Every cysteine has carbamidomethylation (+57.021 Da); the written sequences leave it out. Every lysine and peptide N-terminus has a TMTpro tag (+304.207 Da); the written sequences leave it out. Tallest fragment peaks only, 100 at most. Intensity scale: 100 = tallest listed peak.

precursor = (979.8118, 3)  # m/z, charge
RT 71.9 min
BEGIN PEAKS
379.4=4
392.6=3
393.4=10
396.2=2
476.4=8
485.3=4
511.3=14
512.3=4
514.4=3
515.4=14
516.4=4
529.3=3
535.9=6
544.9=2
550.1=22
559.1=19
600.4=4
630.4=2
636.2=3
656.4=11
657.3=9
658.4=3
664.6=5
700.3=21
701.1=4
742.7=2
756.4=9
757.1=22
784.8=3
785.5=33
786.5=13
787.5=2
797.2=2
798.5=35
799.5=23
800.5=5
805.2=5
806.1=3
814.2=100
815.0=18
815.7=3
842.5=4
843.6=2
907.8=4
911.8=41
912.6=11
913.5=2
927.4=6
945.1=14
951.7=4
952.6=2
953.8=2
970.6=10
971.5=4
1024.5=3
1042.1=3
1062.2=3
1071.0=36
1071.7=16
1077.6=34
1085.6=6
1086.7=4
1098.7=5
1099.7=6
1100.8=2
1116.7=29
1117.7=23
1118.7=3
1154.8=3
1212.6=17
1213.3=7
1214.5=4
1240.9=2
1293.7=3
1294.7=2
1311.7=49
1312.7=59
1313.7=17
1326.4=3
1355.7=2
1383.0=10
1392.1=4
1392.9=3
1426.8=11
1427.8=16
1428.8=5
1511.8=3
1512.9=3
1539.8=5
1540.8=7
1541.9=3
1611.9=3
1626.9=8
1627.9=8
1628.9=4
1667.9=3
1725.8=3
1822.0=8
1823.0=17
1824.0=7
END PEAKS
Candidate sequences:
1) SHAGQPSFPGGALDPEDGDPADGGLLR - near certain
Modifications: only the fixed ones
Calculated monoisotopic mass: 2936.4225 Da
Explained intensity: 61%
Organism: Streptomyces venezuelae
Assignments: 393.4 = b5^2; 511.3 = b2-18; 512.3 = b2-18 13C; 515.4 = y5; 516.4 = y5 13C; 529.3 = b2; 550.1 = b8-18^2; 559.1 = b8^2; 600.4 = b3; 630.4 = y6; 656.4 = y13^2; 700.3 = b12^2; 756.4 = b13^2; 785.5 = b5; 786.5 = b5 13C; 798.5 = y8; 799.5 = y8 13C; 814.2 = b14^2; 911.8 = y19^2; 970.6 = y10; 971.5 = y10 13C; 1071.0 = b19^2; 1085.6 = y11; 1086.7 = y11 13C; 1098.7 = b8-18; 1099.7 = b8-17; 1100.8 = b8-17 13C; 1116.7 = b8; 1117.7 = b8 13C; 1154.8 = b21^2; 1212.6 = b22^2; 1240.9 = b23^2; 1293.7 = y13-18; 1311.7 = y13; 1426.8 = y14; 1511.8 = b13; 1512.9 = b13 13C; 1539.8 = y15; 1626.9 = b14; 1627.9 = b14 13C; 1667.9 = y17; 1822.0 = y19

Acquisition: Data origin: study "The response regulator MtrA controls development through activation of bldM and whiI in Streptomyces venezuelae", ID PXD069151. The sample was sourced from Streptomyces venezuelae. Mycelium from 5-day agar colonies lysed (SDS, French press, boiling), methanol/chloroform precipitated, trypsin digested, TMT16plex (12 channels) labelled, pooled, high-pH reversed-phase fractionated, analysed on Orbitrap Eclipse with RTS. The sample: strain: NRRL B-65442; material: mycelium from agar colonies; time: 5 days; mixed channels: wild type and mtrA deletion, each on MYM agar and R2YE agar; genome: NZ_CP018074.1. Digestion enzyme: trypsin. For these measurements the instrument was Orbitrap Eclipse and fragmentation was done by CID. Fragment tolerance: 0.5 m/z.